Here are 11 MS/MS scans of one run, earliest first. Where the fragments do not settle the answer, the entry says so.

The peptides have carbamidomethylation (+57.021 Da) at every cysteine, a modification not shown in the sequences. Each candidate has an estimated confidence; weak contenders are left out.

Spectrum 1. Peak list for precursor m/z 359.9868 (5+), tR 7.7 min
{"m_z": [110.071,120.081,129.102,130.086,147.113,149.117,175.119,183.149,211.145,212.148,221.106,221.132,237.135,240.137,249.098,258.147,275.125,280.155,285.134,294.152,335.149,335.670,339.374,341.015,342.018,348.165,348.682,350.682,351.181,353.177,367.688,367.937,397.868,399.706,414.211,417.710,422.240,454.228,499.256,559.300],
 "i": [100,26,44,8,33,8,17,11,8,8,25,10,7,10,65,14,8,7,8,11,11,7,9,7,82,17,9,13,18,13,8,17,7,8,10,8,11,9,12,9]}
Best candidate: NPVERPGNVHHHFQK (prob. 0.90)
Assigned peaks:
immonium H 110.071
immonium F 120.081
y1-18 129.102
y1-17 130.086
y1 147.113
y2-17 258.147
y4(2+) 280.155
y5(2+) 348.682
int. NVH 351.181
y3 422.240
y4 559.300

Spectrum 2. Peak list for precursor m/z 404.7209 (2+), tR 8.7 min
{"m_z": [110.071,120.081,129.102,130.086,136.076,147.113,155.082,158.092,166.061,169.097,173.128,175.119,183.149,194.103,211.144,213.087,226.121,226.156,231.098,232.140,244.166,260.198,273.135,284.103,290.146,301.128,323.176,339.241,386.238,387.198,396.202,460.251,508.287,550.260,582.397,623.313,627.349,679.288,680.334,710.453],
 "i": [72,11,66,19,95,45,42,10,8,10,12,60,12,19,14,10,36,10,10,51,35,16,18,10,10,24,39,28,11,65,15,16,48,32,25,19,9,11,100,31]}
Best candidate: KGYIDGR (prob. 0.99)
Assigned peaks:
immonium Y 136.076
y1-17 158.092
b2-17 169.097
y1 175.119
y2 232.140
precursor-17(2+) 396.202
y4 460.251
y5 623.313
y6 680.334

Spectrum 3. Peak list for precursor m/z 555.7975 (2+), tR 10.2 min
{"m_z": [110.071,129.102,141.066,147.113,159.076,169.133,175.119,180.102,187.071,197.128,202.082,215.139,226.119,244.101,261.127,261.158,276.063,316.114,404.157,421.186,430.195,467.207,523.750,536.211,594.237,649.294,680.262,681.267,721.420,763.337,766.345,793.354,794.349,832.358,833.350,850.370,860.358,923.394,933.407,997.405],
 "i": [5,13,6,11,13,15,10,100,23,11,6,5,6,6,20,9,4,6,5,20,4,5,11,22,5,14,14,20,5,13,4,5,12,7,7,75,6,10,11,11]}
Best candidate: SNHIDQAVVK (prob. 0.90)
Assigned peaks:
immonium H 110.071
y1-18 129.102
y1 147.113
b2 202.082
b7 766.345
Further peaks fit a co-eluting peptide: LM[Oxidation]SNLDCNK/2 at m/z 555.75, with b2 261.127, y2 261.158, y3 421.186, y4 536.211, y5 649.294, y6 763.337, y7 850.370, y8 997.405

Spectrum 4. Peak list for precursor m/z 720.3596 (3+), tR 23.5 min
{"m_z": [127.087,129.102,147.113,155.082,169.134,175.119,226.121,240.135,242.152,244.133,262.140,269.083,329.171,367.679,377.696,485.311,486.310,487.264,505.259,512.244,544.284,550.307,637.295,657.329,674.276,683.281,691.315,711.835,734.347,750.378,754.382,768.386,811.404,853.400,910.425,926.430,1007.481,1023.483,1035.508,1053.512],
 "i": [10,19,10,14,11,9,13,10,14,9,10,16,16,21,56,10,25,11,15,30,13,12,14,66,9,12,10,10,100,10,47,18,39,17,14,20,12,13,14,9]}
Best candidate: EKPEANVPSTVSSVPGGSGMTK (prob. 0.90)
Assigned peaks:
y1-18 129.102
y1 147.113
b2-18 240.135
y8(2+) 367.679
y7 637.295
y8 734.347
b7-18 750.378
b7 768.386
y11 1007.481
b10-18 1035.508
b10 1053.512

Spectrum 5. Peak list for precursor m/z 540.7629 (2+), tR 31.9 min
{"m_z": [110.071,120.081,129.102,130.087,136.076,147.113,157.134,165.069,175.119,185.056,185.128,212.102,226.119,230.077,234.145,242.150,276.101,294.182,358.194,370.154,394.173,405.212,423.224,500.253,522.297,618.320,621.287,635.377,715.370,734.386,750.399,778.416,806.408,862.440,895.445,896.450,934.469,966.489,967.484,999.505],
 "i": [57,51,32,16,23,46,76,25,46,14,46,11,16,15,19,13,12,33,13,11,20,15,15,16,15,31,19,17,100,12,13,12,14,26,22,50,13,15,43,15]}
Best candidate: DNTDLVEFK (prob. 0.99)
Assigned peaks:
immonium F 120.081
y1-18 129.102
y1-17 130.087
y1 147.113
b2 230.077
y2 294.182
y3-18 405.212
y3 423.224
y4 522.297
y5 635.377
y6 750.399
Further peaks fit a co-eluting peptide: IALYCHQLNICSK/3 at m/z 540.60, with b2 185.128, y2 234.145, y3 394.173, y6 734.386, y7 862.440, b8 999.505

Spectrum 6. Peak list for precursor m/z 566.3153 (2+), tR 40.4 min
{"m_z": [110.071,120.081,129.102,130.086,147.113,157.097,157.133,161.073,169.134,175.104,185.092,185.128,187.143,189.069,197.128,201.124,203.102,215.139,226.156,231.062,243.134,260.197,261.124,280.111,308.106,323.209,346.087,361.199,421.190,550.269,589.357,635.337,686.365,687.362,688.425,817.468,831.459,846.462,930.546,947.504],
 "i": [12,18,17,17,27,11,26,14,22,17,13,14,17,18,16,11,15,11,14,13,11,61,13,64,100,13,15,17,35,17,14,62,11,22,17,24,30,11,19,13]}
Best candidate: ALTSELEALGK (prob. 0.90)
Assigned peaks:
y1-18 129.102
y1-17 130.086
y1 147.113
a2 157.133
b2 185.128
y8 846.462
y9 947.504

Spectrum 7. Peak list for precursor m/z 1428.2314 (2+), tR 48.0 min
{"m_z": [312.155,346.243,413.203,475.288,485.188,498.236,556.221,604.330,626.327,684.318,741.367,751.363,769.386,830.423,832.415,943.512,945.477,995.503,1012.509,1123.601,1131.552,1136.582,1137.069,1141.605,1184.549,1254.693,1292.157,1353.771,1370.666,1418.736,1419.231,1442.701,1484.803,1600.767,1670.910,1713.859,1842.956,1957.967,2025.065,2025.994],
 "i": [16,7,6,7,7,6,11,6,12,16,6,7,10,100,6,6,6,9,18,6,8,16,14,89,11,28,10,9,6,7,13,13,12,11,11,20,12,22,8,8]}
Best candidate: VATPVDWKNGDSVM[Oxidation]VLPTVPEEEAKK (prob. 0.60)
Assigned peaks:
int. PVD 312.155
y3 346.243
int. TPVD 413.203
y4 475.288
int. PEEE 485.188
int. PVDW 498.236
int. PEEEA 556.221
y5 604.330
int. PVDWK 626.327
int. PEEEAK 684.318
b7-18 751.363
b7 769.386
y7 830.423
y20(2+) 1137.069
precursor-18(2+) 1419.231
b19 2025.994

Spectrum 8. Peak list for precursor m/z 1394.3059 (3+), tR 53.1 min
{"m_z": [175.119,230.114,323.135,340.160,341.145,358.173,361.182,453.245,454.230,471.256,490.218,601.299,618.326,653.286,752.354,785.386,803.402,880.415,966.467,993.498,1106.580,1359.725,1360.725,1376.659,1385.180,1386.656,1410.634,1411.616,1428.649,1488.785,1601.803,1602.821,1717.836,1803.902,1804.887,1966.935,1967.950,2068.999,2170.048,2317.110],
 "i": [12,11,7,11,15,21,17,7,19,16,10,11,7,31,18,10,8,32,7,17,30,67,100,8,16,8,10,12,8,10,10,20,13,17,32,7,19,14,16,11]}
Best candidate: YSGDNIVYKPPGHSAPDMVYLGSMTNFDGTYNWIQDK (prob. 0.60)
Assigned peaks:
y6-18 785.386
y6 803.402
y7 966.467
y11 1386.656

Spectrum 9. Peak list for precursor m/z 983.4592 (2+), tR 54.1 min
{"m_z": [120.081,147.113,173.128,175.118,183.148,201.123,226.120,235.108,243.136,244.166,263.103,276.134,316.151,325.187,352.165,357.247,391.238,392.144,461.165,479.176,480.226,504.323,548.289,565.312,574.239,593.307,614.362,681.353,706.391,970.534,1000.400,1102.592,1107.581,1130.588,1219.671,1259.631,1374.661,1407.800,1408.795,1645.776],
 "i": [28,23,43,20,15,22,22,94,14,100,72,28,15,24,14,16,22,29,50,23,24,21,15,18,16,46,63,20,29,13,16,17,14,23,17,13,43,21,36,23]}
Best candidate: DFESIDESEDIESLIPK (prob. 0.99)
Assigned peaks:
immonium F 120.081
y1 147.113
int. SI-28 173.128
int. SI 201.123
a2 235.108
y2 244.166
b2 263.103
int. SID 316.151
y3 357.247
b3 392.144
b4-18 461.165
b4 479.176
y10 1130.588
y11 1259.631
y12 1374.661

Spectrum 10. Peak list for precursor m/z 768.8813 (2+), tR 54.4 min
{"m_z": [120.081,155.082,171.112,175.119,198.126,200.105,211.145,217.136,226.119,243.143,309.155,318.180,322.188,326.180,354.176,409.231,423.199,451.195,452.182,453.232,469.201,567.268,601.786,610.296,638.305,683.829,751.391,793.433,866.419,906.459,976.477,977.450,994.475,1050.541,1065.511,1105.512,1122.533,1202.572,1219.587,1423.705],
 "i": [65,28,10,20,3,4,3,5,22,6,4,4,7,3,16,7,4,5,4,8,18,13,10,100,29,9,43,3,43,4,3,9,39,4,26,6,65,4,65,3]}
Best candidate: LGFPGAQDLANMFR (prob. 0.99)
Assigned peaks:
immonium F 120.081
int. PG 155.082
b2 171.112
y1 175.119
int. PGA 226.119
b3 318.180
y2 322.188
int. PGAQ 354.176
int. PGAQD 469.201
y4 567.268
y11-17(2+) 601.786
y11(2+) 610.296
y5 638.305
y12(2+) 683.829
y6 751.391
y7 866.419
y8-17 977.450
y8 994.475
y9 1065.511
y10-17 1105.512
y10 1122.533
y11 1219.587

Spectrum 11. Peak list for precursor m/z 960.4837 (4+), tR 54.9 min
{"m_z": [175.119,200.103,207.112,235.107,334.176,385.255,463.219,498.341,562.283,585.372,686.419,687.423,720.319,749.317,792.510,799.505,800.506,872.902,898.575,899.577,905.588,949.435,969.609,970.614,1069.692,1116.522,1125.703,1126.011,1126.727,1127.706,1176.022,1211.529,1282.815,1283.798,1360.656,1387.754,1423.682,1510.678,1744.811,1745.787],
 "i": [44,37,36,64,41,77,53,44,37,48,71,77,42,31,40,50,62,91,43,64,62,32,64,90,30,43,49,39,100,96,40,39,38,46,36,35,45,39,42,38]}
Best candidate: LLGPGVALALLEAQAATGTMTDPHSLETMSLDEAVCR (prob. 0.90)
Assigned peaks:
y1 175.119
y6 749.317
b9 792.510
y15(2+) 872.902
b10 905.588
y8 949.435
y21(2+) 1176.022
y22(2+) 1211.529
y12 1423.682
y13 1510.678
y15 1744.811

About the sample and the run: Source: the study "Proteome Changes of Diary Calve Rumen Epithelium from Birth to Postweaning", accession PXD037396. The sample analysed here came from Bos taurus. Experimental condition: strain: Holstein; material: rumen epithelium. The digesting enzyme was trypsin. Instrument: Q Exactive HF (fragmentation by HCD).